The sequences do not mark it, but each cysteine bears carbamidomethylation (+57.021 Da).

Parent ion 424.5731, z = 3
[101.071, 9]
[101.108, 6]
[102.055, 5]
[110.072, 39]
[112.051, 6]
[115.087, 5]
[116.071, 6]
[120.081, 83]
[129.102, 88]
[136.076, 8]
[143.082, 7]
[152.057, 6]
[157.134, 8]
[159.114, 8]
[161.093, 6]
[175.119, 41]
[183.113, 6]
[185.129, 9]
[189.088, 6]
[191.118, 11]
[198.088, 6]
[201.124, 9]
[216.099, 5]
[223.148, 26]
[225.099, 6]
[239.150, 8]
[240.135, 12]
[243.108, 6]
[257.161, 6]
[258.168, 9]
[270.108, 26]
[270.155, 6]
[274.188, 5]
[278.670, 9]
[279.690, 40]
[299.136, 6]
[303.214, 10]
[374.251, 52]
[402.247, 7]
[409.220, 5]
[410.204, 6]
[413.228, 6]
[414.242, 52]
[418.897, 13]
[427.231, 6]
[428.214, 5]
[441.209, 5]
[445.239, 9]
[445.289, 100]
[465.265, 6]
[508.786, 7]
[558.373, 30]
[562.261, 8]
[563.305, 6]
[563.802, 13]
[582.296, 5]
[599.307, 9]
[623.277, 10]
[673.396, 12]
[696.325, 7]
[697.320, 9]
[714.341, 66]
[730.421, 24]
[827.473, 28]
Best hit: KQSTPGDIAAKR
Probability: 99%
Mods: none; Chemical formula: C53H94N18O18; Calculated monoisotopic mass: 1270.6993 Da; Precursor error: -1.5 ppm; Backbone bonds with an ion: 9 of 11; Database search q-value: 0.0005; Protein match: Small ribosomal subunit protein uS5 (rpsE, Q2SU44); Location: 152-163; Species: Burkholderia thailandensis; Measured neutral mass: 1270.697 Da; Order not shown by the fragments: K1-Q2, S3-T4
Assignments: {"101.071": "immonium Q", "101.108": "a1", "115.087": "internal-AA-28", "120.081": "b2-18(2+)", "143.082": "internal-AA", "157.134": "internal-IA-28", "161.093": "internal-ST-28", "175.119": "y1", "185.129": "internal-IA", "189.088": "internal-ST", "198.088": "internal-QS-18", "216.099": "internal-QS", "223.148": "y4(2+)", "239.150": "b2-18", "240.135": "b2-17", "257.161": "b2", "270.108": "internal-PGD", "279.690": "y5(2+)", "303.214": "y2", "374.251": "y3", "414.242": "y8(2+)", "418.897": "prec-17(3+)", "427.231": "b4-18", "428.214": "b4-17", "445.239": "b4", "445.289": "y4", "558.373": "y5", "563.305": "y11-18(2+)", "563.802": "y11-17(2+)", "673.396": "y6", "696.325": "b7-18", "697.320": "b7-17", "714.341": "b7", "730.421": "y7", "827.473": "y8"}

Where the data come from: Species listed for the study: Homo sapiens and Burkholderia thailandensis. The sample: extract: total lysate (input); fraction: gel band 9. The protease here was trypsin. Spectra were acquired on Q Exactive.